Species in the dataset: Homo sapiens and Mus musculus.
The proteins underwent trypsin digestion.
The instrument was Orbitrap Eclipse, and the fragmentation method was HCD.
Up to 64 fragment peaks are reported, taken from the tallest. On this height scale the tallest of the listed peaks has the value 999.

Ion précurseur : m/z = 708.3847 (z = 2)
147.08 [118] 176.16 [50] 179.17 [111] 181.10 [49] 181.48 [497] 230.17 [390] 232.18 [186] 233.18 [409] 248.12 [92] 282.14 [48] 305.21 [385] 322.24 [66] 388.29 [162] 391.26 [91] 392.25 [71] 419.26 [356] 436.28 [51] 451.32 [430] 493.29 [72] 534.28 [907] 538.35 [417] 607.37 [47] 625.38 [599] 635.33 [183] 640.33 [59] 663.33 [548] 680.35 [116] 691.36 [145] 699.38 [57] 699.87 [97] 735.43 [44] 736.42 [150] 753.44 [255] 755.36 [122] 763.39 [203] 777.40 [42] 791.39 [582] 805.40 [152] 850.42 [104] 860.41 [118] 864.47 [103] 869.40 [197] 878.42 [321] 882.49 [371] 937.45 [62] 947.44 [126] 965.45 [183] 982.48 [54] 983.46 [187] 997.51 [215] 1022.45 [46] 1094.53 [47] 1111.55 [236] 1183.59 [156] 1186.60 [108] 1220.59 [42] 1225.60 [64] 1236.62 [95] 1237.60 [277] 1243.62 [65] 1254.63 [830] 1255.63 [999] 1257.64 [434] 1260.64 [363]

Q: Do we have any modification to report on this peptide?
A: Yes. Mods: a TMTpro tag on the N-terminus and a TMTpro tag on K7.

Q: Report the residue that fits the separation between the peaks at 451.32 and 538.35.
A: The difference is 87.03, which corresponds to serine (S), residue mass 87.03.

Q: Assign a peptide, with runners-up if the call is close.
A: {"(tmtpro)-NDEQSSK(tmtpro)": "confident, 99%"}

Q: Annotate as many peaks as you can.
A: cleaved tag (305.21), a1 (391.26), b1 (419.26), y1 (451.32), b2 (534.28), y2 (538.35), y3-H2O (607.37), y3 (625.38), a3 (635.33), b3 (663.33), parent-H2O++ (699.38), parent-NH3++ (699.87), y4-H2O (735.43), y4-NH3 (736.42), y4 (753.44), a4 (763.39), b4 (791.39), a5 (850.42), b5-H2O (860.41), y5-H2O (864.47), b5 (878.42), y5 (882.49), a6 (937.45), b6-H2O (947.44), b6 (965.45), y6 (997.51)

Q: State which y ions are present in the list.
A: y1, y2, y3, y4, y5 and y6.

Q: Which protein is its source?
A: Leucine zipper protein 2 (Luzp2, Q8BGY3, Mus musculus), residues 64 to 70.